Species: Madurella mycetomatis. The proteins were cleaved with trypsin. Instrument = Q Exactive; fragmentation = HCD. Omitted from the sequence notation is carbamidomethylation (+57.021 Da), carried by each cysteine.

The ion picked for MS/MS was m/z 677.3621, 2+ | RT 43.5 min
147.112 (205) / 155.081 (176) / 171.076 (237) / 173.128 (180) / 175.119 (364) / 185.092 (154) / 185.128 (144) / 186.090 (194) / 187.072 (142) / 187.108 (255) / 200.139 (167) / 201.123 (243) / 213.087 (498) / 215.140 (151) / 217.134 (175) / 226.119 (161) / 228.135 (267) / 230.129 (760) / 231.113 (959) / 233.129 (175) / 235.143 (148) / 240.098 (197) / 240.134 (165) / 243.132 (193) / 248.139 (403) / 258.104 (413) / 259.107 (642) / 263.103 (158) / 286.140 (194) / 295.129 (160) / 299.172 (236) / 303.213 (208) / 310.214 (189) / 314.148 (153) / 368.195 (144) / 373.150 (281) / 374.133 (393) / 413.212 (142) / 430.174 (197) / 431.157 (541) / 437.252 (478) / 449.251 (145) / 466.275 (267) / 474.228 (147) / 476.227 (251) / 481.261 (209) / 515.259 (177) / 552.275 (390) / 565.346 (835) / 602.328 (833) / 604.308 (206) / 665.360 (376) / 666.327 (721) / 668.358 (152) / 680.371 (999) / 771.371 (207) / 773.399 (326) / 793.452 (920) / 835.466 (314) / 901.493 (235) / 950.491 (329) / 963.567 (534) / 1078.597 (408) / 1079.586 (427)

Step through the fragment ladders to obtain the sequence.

Precursor neutral mass is 1352.710 Da (m/z 677.3621, charge state 2+).

y ions: C-terminus first, starting mass water plus a proton (19.018):
y1 147.112: +128.094 = K
y2 303.213: +156.101 = R
y3 466.275: +163.062 = Y
y4 565.346: +99.071 = V
y5 680.371: +115.025 = D
y6 793.452: +113.081 = L/I
y8 963.567: +170.115 = a gap consistent with A + V, or G + L/I
y9 1078.597: +115.030 = perhaps D
From the last y ion to the whole peptide (MH+): 275.12 = a gap consistent with F + Q, or K + M(+15.99)

The steps fix [gap 275.12][gap 115.030][gap 170.115]LDVYRK, where a mass stands for residues that they leave open. Each L may be isoleucine.

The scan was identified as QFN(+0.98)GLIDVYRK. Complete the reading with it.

- QF: calculated 275.127, observed 275.12
- N(+0.98): calculated 115.027, observed 115.030
- GL: calculated 170.106, observed 170.115
The whole peptide comes to 1352.709 Da, against 1352.710 measured.

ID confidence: 98%
Fragment annotation:
147.112  y1
303.213  y2
466.275  y3
565.346  y4
680.371  y5
793.452  y6
963.567  y8
1078.597  y9
604.308  b10^2
449.251  y3-NH3
259.107  b2-NH3
373.150  b3-H2O
374.133  b3-NH3
430.174  b4-H2O
431.157  b4-NH3
771.371  b7-H2O
248.139  a2
668.358  p-H2O^2
286.140  internal-N(+0.98)GL